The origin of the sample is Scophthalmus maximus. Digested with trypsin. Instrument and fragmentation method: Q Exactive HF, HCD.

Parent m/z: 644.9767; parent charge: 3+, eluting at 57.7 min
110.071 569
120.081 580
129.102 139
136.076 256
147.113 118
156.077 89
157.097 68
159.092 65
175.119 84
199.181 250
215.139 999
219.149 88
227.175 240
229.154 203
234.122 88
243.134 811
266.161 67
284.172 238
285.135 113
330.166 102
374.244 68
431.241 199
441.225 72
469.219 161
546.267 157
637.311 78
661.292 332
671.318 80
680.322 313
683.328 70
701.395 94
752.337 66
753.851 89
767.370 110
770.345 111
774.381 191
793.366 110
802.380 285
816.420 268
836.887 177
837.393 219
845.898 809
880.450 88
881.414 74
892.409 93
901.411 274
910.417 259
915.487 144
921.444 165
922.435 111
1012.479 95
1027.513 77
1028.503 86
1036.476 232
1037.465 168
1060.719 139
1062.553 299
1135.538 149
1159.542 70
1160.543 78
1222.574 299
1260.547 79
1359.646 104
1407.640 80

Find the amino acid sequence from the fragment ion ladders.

The precursor's neutral mass is 1931.908 Da, given m/z 644.9767 and charge 3+.

y series from the C-terminal end, starting value H2O + H+ (19.018):
y1 147.113: +128.095 = K
y2 284.172: +137.059 = H
y3 431.241: +147.069 = F
y4 546.267: +115.026 = D
y5 661.292: +115.025 = D
y6 774.381: +113.089 = L/I
y7 921.444: +147.063 = F
y8 1036.476: +115.032 = D
y9 1135.538: +99.062 = V
y10 1222.574: +87.036 = S
y11 1359.646: +137.072 = H
How far from the last y ion to MH+? 573.27 = a gap (residues unknown)

Reading the b ions from the N-terminus, with a proton (1.007) as the start:
b2 243.134: +242.127 = a gap that may be E + L/I, or K + N (this step gives no order)
b3 330.166: +87.032 = S
b? 1012.479: +682.313 = a gap (residues unknown)
b? 1159.542: +147.063 = F

From b 330.166, y 1359.646 and the neutral mass: 244.11 = a gap that may be F + P, or L/I + M (this step gives no order)

These singly charged ions give only part of the sequence: [242.127 Da]S[244.11 Da]HSVDFLDDFHK. L stands for leucine or isoleucine, which have the same mass.

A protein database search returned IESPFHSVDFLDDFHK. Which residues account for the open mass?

IE weighs 242.127, for the gap of 242.127.
PF weighs 244.121, for the gap of 244.11.
The whole peptide comes to 1931.905 Da, against 1931.908 measured.

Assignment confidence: 99%
Peak assignments: 110.071 is immonium H, 120.081 is immonium F, 129.102 is y1-H2O, 147.113 is y1, 215.139 is a2, 243.134 is b2, 266.161 is y2-H2O, 284.172 is y2, 285.135 is int. FH, 330.166 is b3, 431.241 is y3, 469.219 is int. SPFH, 546.267 is y4, 661.292 is y5, 671.318 is y11-H2O++, 680.322 is y11++, 753.851 is y12++, 774.381 is y6, 793.366 is y13-H2O++, 802.380 is y13++, 836.887 is y14-H2O++, 837.393 is y14-NH3++, 845.898 is y14++, 901.411 is y15-H2O++, 910.417 is y15++, 921.444 is y7, 1012.479 is b9, 1036.476 is y8, 1135.538 is y9, 1159.542 is b10, 1160.543 is b10 isotope, 1222.574 is y10, 1359.646 is y11
Apparently also in the isolation window: ILFVDADQIVR (2+, m/z 644.87): 175.119 is y1, 227.175 is b2, 374.244 is b3, 701.395 is y6, 816.420 is y7, 915.487 is y8, 1062.553 is y9